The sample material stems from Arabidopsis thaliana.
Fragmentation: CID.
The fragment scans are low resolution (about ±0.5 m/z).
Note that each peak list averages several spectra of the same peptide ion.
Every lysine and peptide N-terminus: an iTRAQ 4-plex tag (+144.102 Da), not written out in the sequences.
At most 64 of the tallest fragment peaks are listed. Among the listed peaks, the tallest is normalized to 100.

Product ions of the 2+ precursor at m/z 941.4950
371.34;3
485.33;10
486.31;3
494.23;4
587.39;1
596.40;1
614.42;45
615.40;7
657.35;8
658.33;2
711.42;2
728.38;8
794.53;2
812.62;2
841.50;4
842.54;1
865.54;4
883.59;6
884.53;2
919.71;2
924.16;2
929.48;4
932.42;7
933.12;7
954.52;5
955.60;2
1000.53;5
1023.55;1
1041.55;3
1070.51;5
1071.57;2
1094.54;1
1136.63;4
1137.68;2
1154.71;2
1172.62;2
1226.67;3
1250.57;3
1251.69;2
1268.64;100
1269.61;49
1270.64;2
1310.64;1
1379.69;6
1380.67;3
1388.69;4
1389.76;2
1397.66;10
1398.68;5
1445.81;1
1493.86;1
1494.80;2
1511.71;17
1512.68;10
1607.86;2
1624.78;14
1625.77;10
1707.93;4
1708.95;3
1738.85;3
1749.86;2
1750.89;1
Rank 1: IINEPTAASLAYGFDR (very high, 99%)
PTMs: only the fixed ones; Calculated monoisotopic mass: 1880.9754 Da; Matched intensity: 88%; Species: Arabidopsis thaliana; Order not fixed by the main ion series: P5-T6, F14-D15
Marked peaks:
| m/z | ion |
|---|---|
| 371.34 | b2 |
| 485.33 | b3 |
| 486.31 | b3 iso1 |
| 494.23 | y4 |
| 596.40 | b4-H2O |
| 614.42 | b4 |
| 615.40 | b4 iso1 |
| 657.35 | y5 |
| 658.33 | y5 iso1 |
| 728.38 | y6 |
| 794.53 | b6-H2O |
| 841.50 | y7 |
| 842.54 | y7 iso1 |
| 865.54 | b7-H2O |
| 883.59 | b7 |
| 884.53 | b7 iso1 |
| 932.42 | p-H2O^2 |
| 954.52 | b8 |
| 955.60 | b8 iso1 |
| 1023.55 | b9-H2O |
| 1041.55 | b9 |
| 1070.51 | y10 |
| 1071.57 | y10 iso1 |
| 1136.63 | b10-H2O |
| 1250.57 | y12-H2O |
| 1268.64 | y12 |
| 1269.61 | y12 iso1 |
| 1379.69 | y13-H2O |
| 1388.69 | b12 |
| 1389.76 | b12 iso1 |
| 1397.66 | y13 |
| 1398.68 | y13 iso1 |
| 1445.81 | b13 |
| 1494.80 | y14-NH3 |
| 1511.71 | y14 |
| 1512.68 | y14 iso1 |
| 1624.78 | y15 |
| 1625.77 | y15 iso1 |
| 1707.93 | b15 |
| 1708.95 | b15 iso1 |